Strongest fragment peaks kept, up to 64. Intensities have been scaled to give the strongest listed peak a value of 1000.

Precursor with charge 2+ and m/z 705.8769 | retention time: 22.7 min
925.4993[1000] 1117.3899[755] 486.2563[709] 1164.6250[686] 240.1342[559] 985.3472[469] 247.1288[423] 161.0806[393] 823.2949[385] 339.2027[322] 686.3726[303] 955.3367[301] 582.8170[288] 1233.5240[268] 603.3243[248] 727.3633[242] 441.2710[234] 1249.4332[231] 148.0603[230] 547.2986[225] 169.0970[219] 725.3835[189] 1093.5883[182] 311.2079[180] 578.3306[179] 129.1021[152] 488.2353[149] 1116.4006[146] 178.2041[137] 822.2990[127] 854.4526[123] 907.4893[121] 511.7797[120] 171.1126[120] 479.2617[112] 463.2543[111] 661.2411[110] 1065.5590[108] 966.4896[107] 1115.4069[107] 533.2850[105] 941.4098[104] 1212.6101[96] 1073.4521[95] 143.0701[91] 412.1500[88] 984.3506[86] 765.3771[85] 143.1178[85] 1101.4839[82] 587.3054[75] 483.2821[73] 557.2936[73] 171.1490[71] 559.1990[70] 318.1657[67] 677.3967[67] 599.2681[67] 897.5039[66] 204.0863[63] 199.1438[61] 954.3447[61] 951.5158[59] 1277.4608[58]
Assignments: 148.0603 [y1], 247.1288 [y2], 318.1657 [y3], 486.2563 [y5], 557.2936 [y6], 725.3835 [y8], 1212.6101 [y12], 199.1438 [b2], 686.3726 [b6], 925.4993 [b9], 463.2543 [b9^2], 511.7797 [b10^2], 1093.5883 [b11], 547.2986 [b11^2], 1164.6250 [b12], 582.8170 [b12^2], 907.4893 [b9-H2O], 171.1490 [a2], 897.5039 [a9], 240.1342 [int(PAA)], 339.2027 [int(PAAV)], 479.2617 [int(PAAPAA)], 488.2353 [int(KTEE)]
Interpretation: VVKTEEPAAPAAVE (prob. 0.99)
Modifications: none
Formula: C62H103N15O22
Calculated monoisotopic mass: 1409.7402 Da
Precursor error: -0.7 ppm
Backbone bonds with an ion: 8 of 13
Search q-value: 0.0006
Organism: Physcomitrium patens
Neutral mass: 1409.739 Da
Order taken from the database: K3-E6, P7-A8

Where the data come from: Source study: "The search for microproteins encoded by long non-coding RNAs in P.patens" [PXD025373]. Sampled organism(s): Physcomitrium patens. Peptidomic mass spectrometry of the moss Physcomitrella patens was used to validate translation of small open reading frames predicted in long non-coding RNAs. Conditions of this sample: material: gametophore; extract: endogenous peptides. Which protease was used? None; the peptides were measured undigested. Acquisition details: instrument Q Exactive HF, fragmentation HCD.